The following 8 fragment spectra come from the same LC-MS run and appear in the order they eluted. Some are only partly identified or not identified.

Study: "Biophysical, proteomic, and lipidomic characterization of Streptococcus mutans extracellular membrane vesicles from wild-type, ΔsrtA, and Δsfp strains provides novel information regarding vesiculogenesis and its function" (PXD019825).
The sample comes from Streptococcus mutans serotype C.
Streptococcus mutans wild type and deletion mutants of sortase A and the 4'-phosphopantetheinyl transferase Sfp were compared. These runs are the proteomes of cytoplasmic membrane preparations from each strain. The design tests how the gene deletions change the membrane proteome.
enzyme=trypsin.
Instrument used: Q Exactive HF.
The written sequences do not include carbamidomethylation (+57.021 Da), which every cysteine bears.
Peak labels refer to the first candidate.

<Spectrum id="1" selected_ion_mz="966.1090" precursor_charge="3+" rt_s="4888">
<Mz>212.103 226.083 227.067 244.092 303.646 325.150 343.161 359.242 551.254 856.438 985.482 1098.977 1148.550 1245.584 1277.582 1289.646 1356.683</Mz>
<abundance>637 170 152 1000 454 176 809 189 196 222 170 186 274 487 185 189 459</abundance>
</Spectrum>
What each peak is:
359.24	y3+ +IAR
1277.58	y22++
244.09	b2+ +QD
343.16	b3+ +V
1245.58	y22-CH4SO++
226.08	b2-H2O+
227.07	b2-NH3+
325.15	b3-H2O+
212.10	PN internal
Best match: QDVPNFGYYNAETGKYEGM(ox)EIDIAR (prob. 60%)

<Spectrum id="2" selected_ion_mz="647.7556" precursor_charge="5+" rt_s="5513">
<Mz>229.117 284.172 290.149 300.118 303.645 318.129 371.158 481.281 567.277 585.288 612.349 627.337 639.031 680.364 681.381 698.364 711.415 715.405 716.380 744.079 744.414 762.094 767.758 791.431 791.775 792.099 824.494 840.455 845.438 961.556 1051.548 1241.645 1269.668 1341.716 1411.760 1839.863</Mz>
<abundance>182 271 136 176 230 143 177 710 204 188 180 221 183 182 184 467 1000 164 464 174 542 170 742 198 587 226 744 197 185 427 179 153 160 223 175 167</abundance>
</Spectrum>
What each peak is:
284.17	y2+ +HK
612.35	y5+ +LTN
711.42	y6+ +V
824.49	y7+ +L
961.56	y8+ +H
481.28	y8++
681.38	y18+++
744.08	y20+++ +ST
767.76	y21+++ +A
791.43	y22+++ +A
840.46	y23+++ +F
716.38	b7+
627.34	b6-H2O+
698.36	b7-H2O+
845.44	b8-H2O+
290.15	AFA internal
300.12	SET-H2O internal
318.13	SET internal
Best match: TIISETAFAASTQESRPILTGVHLVLTNHK (prob. 90%)
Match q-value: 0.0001
Protein's organism: Streptococcus mutans

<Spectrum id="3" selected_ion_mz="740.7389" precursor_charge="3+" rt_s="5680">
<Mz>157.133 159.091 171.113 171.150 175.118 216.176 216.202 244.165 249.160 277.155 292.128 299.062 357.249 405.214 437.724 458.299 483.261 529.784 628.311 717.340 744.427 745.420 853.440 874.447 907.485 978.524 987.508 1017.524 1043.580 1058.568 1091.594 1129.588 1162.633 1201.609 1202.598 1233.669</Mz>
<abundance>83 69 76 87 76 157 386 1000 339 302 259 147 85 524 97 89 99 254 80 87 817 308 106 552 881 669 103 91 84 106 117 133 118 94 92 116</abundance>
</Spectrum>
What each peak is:
244.17	y2+ +PK
357.25	y3+ +L
458.30	y4+ +T
744.43	y7+ +GTQ
907.49	y8+ +Y
978.52	y9+ +A
1091.59	y10+ +L
1162.63	y11+ +A
1233.67	y12+ +A
277.16	b2+ +IY
405.21	b3+ +Q
874.45	b9+
987.51	b10+ +I
1058.57	b11+ +A
1129.59	b12+ +A
249.16	a2+
171.11	GI internal
292.13	YQ internal
Best match: IYQVGGAQGIAALAYGTQTLPK (prob. 99%)
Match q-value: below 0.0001
Protein's organism: Streptococcus mutans

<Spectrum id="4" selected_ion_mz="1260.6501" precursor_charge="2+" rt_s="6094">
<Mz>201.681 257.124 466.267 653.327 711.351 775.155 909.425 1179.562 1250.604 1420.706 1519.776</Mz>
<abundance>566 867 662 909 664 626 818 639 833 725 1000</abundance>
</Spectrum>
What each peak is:
653.33	y6+
909.43	y9+ +GQA
1179.56	y12+ +GNV
1250.60	y13+ +A
1420.71	y15+ +GL
1519.78	y16+ +V
257.12	b3+ +QGA
466.27	b5-NH3+
711.35	b7-NH3+
Best match: QGAIINMSSVVGLAGNVGQANYAASK (prob. 90%)
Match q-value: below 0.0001
Protein's organism: Streptococcus mutans

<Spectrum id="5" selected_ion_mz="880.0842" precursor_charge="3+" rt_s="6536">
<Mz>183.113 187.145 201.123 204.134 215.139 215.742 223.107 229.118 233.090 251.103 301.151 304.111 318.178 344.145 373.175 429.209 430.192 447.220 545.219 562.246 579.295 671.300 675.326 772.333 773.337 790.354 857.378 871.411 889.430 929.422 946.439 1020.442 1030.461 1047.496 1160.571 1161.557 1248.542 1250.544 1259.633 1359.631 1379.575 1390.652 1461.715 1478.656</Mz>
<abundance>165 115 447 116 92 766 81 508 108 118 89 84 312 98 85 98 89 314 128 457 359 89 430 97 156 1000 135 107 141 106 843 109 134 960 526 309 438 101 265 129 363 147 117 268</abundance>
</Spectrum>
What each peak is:
204.13	y2+ +GK
318.18	y3+ +N
447.22	y4+ +E
562.25	y5+ +D
675.33	y6+ +L
790.35	y7+ +D
889.43	y8+ +V
946.44	y9+ +G
1047.50	y10+ +T
1160.57	y11+ +L
1259.63	y12+ +V
1461.72	y14+ +AM
229.12	b2+ +LD
1248.54	b11+
1379.58	b12+ +M
1478.66	b13+ +V
301.15	y3-NH3+
429.21	y4-H2O+
430.19	y4-NH3+
545.22	y5-NH3+
772.33	y7-H2O+
773.34	y7-NH3+
871.41	y8-H2O+
929.42	y9-NH3+
1030.46	y10-NH3+
201.12	a2+
187.15	LT-CO internal
215.14	LT internal
223.11	YS-CO internal
233.09	YS-H2O internal
251.10	YS internal
304.11	SES internal
344.15	DLD internal
Best match: LDYSESLMTHAMVLTGVDLDENGK (prob. 99%)
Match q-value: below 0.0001
Protein's organism: Streptococcus mutans

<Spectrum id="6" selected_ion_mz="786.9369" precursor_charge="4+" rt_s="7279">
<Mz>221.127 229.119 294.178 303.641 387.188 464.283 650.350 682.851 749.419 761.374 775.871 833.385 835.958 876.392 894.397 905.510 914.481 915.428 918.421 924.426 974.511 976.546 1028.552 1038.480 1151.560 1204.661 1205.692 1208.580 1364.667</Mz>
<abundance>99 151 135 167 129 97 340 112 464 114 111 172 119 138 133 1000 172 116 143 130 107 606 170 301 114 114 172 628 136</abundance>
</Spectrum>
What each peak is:
650.35	y5+
749.42	y6+ +V
905.51	y8+ +GV
976.55	y9+ +A
1204.66	y11+ +DI
1028.55	b20++
229.12	ID internal
387.19	TGID internal
Best match: KISPLKPAADAITFDTTGIDIAGVVNFIEK (prob. 60%)

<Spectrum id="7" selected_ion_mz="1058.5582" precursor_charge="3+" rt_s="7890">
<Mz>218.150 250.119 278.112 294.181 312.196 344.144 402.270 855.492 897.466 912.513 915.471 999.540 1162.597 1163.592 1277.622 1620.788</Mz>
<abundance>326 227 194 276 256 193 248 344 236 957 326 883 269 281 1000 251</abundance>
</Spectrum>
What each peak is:
218.15	y2+ +AK
402.27	y4+ +AL
855.49	y8+
912.51	y9+ +G
999.54	y10+ +S
1162.60	y11+ +Y
1277.62	y12+ +D
1620.79	y15+ +DDI
915.47	b9+
897.47	b9-H2O+
344.14	LDD internal
1163.59	y11+ isotope
Best match: TLATIDTQAPITITLDDIDYSGPQLDALAK (prob. 90%)
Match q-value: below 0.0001
Protein's organism: Streptococcus mutans

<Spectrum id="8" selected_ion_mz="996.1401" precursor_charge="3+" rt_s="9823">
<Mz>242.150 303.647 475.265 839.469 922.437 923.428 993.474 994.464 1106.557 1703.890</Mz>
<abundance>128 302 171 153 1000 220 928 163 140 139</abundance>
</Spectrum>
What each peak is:
475.27	y4+
922.44	y8+
993.47	y9+ +A
1106.56	y10+ +L
242.15	b2+ +IQ
Best match: IQEYNYSFLSETIEYLAGQFDSNVR (prob. 60%)